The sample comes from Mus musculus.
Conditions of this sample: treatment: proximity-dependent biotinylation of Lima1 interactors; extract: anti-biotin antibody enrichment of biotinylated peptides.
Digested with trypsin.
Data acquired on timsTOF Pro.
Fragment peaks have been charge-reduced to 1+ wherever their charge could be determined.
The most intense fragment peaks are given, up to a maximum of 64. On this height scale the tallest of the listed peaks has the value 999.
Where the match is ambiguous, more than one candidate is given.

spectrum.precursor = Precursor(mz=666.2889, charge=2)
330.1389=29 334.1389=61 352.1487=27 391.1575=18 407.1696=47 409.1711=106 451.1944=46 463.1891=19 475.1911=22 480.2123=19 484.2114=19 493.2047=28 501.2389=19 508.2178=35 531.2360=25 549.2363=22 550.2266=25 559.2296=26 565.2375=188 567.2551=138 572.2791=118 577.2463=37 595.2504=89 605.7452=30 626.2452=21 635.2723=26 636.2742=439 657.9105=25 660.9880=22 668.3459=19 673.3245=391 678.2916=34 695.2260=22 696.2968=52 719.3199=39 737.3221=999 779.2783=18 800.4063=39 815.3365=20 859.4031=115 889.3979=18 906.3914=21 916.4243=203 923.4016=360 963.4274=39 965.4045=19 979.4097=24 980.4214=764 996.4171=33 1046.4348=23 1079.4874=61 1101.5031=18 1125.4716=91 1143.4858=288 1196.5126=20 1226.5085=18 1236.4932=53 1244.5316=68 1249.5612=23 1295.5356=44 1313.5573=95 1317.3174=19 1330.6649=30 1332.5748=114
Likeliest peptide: STYGWTANM(ox)ER
Assignment confidence: very strong
Mods: oxidation on M9 | Formula: C56H82N16O20S | Monoisotopic mass: 1330.5612 Da | Matched intensity: 80% | Bonds covered: 8 of 10 | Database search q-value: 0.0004 | Precursor neutral mass: 1330.563 Da
Annotated peaks: [(334.1389, "b3-H2O"), (352.1487, "b3"), (391.1575, "b4-H2O"), (407.1696, "internal YGW"), (409.1711, "b4"), (451.1944, "y3"), (501.2389, "y4-CH4SO"), (508.2178, "internal TYGW"), (565.2375, "y4"), (567.2551, "a5"), (572.2791, "y5-CH4SO"), (595.2504, "b5"), (636.2742, "y5"), (673.3245, "y6-CH4SO"), (678.2916, "b6-H2O"), (696.2968, "b6"), (737.3221, "y6"), (859.4031, "y7-CH4SO"), (916.4243, "y8-CH4SO"), (923.4016, "y7"), (980.4214, "y8"), (1079.4874, "y9-CH4SO"), (1125.4716, "y9-H2O"), (1143.4858, "y9"), (1244.5316, "y10")]